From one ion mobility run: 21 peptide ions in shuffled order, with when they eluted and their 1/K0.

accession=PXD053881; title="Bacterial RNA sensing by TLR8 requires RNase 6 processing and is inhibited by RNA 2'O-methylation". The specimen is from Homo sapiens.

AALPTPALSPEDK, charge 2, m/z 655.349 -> 1/K0 0.955, RT 45.3 min
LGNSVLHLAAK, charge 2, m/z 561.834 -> 1/K0 0.903, RT 30.2 min
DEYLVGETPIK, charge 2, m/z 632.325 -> 1/K0 0.922, RT 51.7 min
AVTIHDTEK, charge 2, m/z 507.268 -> 1/K0 0.830, RT 6.7 min
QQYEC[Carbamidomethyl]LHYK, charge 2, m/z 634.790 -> 1/K0 0.935, RT 15.0 min
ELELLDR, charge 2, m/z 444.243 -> 1/K0 0.797, RT 44.3 min
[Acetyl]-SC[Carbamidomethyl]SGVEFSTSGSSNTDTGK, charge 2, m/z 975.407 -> 1/K0 1.105, RT 29.5 min
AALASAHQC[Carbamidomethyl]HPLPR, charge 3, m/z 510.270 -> 1/K0 0.867, RT 10.1 min
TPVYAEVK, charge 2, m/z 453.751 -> 1/K0 0.809, RT 17.6 min
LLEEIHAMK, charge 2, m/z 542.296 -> 1/K0 0.886, RT 33.3 min
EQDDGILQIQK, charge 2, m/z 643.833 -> 1/K0 0.938, RT 40.7 min
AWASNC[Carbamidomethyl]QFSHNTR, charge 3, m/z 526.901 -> 1/K0 0.823, RT 16.1 min
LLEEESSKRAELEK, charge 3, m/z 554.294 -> 1/K0 0.808, RT 31.8 min
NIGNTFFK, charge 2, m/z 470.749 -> 1/K0 0.805, RT 42.4 min
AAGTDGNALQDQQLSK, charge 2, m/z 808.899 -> 1/K0 1.029, RT 21.5 min
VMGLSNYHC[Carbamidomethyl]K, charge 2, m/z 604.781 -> 1/K0 0.929, RT 17.0 min
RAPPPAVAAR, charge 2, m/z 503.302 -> 1/K0 0.893, RT 6.7 min
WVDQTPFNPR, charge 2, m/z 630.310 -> 1/K0 0.918, RT 47.5 min
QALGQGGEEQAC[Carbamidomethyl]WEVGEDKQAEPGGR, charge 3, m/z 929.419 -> 1/K0 1.069, RT 40.0 min
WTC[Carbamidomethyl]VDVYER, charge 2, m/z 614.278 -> 1/K0 0.926, RT 41.1 min
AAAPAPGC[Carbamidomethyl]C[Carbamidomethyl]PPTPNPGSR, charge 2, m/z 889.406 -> 1/K0 1.058, RT 24.2 min